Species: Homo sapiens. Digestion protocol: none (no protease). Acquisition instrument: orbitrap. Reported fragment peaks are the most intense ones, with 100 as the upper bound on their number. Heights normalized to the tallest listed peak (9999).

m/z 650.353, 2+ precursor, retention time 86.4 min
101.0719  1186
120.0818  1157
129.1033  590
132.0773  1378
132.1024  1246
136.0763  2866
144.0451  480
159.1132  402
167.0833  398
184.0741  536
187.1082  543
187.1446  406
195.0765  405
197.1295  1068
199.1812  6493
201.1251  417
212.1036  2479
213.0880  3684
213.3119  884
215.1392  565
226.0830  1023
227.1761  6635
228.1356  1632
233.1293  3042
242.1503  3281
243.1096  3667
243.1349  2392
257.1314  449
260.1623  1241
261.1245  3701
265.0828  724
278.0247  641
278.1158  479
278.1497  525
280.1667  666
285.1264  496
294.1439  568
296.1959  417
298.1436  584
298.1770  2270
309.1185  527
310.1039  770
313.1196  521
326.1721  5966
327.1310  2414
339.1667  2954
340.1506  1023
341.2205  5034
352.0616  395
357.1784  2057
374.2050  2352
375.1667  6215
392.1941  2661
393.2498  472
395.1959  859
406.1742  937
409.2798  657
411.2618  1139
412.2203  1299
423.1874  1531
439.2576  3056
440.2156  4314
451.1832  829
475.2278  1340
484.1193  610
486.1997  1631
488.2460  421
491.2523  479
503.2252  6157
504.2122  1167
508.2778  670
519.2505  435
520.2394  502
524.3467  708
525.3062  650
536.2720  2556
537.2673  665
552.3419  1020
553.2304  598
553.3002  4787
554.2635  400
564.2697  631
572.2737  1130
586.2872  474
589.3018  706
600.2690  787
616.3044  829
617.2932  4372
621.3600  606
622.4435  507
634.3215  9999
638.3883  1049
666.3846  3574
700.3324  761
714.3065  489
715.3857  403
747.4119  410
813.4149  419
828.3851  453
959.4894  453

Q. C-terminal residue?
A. L/I (leucine or isoleucine).

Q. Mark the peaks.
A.
y1 +L 132.10
y2 +Q 260.16
y3 +N 374.21
y4 +Y 537.27
y5 +P 634.32
y6 +I 747.41
y8 +PD 959.49
b2 +IL 227.18
b3 +N 341.22
b5 +PD 553.30
b6 +I 666.38
y2-H2O 242.15
y2-NH3 243.13
y3-NH3 357.18
y4-NH3 520.24
y5-NH3 617.29
b5-NH3 536.27
a2 199.18
a5 525.31
a6 638.39
int PDI 326.17
int NPD 327.13
int PYN 375.17
int YNQ 406.17
int LNPD 440.22
int PYNQ 503.23
int PDIPY 586.29
int PDIPYN 700.33
Q immonium 101.07
Y immonium 136.08

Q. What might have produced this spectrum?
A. ILNPDIPYNQL
Probability correct: 0.99